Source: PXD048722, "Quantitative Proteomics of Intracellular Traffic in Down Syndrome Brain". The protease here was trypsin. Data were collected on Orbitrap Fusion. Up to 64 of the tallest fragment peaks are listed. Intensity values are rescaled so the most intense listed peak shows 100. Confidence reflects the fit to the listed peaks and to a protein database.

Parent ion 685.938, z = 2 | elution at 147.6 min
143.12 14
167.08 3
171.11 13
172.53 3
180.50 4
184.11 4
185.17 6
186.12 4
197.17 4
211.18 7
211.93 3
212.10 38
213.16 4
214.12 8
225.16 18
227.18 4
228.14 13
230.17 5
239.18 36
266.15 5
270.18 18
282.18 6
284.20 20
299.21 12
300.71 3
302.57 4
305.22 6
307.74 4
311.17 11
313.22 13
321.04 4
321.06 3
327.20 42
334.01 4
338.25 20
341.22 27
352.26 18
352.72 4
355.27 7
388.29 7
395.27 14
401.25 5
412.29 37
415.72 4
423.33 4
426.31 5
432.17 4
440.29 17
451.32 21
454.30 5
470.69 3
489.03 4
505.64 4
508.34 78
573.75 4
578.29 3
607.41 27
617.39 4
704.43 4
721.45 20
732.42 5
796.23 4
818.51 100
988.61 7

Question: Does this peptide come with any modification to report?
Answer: Yes, it carries a TMTpro tag on K11.

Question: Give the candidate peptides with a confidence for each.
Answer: IGIVGLPNVGK(tmtpro) [0.99]

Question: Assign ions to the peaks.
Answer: 818.51 = y5+; 508.34 = y2+; 327.20 = GIVG internal; 412.29 = a5+; 607.41 = y3+; 451.32 = y1+; 721.45 = y4+; 284.20 = b3+; 270.18 = GIV internal; 440.29 = b5+; 143.12 = a2+; 171.11 = b2+; 311.17 = PNV internal; 988.61 = y7+; 305.22 = tag ion; 401.25 = y5-NH3++; 704.43 = y4-NH3+

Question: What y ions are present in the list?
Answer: y1, y2, y3, y4, y5 and y7.